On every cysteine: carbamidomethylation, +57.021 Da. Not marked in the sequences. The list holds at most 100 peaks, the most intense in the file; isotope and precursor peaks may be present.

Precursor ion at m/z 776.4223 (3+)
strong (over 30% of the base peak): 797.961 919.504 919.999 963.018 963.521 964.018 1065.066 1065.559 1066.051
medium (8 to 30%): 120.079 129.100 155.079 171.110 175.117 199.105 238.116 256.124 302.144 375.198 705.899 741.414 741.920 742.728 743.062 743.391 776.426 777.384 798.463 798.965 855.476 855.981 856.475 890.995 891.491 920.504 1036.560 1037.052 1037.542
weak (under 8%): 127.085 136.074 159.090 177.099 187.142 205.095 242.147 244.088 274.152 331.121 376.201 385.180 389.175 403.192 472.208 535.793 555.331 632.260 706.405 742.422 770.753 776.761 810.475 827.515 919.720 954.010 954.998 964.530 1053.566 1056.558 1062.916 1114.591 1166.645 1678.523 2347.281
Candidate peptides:
  TPGFSGADLANLLNEAAILAGRR (confidence 90%)
PTMs: none; Formula: C101H167N31O32; Precursor error: +2.5 ppm; Matched intensity: 86%; Cleavages seen: 12 of 22; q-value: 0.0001; Observed mass: 2326.245 Da; Order taken from the database: N11-E15, A16-R22
Annotation: {"175.117": "y1 +R", "827.515": "y8", "705.899": "y13++", "741.414": "y14++ +A", "797.961": "y15++ +L", "855.476": "y16++ +D", "890.995": "y17++ +A", "919.504": "y18++ +G", "963.018": "y19++ +S", "1036.560": "y20++ +F", "1065.066": "y21++ +G", "742.728": "y22+++ +P", "199.105": "b2 +TP", "256.124": "b3 +G", "403.192": "b4 +F", "555.331": "y5-NH3", "810.475": "y8-NH3", "1053.566": "y10-NH3", "1166.645": "y11-NH3", "954.010": "y19-H2O++", "1056.558": "y21-NH3++", "238.116": "b3-H2O", "385.180": "b4-H2O", "472.208": "b5-H2O", "171.110": "a2", "375.198": "a4", "127.085": "int PG-CO", "155.079": "int PG", "177.099": "int GF-CO", "205.095": "int GF", "242.147": "int LAG", "244.088": "int NE", "302.144": "int PGF", "331.121": "int SGAD", "389.175": "int PGFS", "120.079": "imm F", "376.201": "a4 13C", "706.405": "y13++ 13C", "741.920": "y14++ 13C", "742.422": "y14++ 13C2", "743.062": "y22+++ 13C", "743.391": "y22+++ 13C2", "798.463": "y15++ 13C", "798.965": "y15++ 13C2", "855.981": "y16++ 13C", "856.475": "y16++ 13C2", "891.491": "y17++ 13C", "919.999": "y18++ 13C", "920.504": "y18++ 13C2", "963.521": "y19++ 13C", "964.018": "y19++ 13C2", "1065.559": "y21++ 13C", "1066.051": "y21++ 13C2"}

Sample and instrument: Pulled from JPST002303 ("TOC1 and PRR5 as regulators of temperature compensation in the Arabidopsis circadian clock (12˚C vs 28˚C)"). Sample organism: Arabidopsis thaliana. Digestion: trypsin. The mass spectrometer used was Orbitrap Exploris 480, with HCD as the fragmentation method.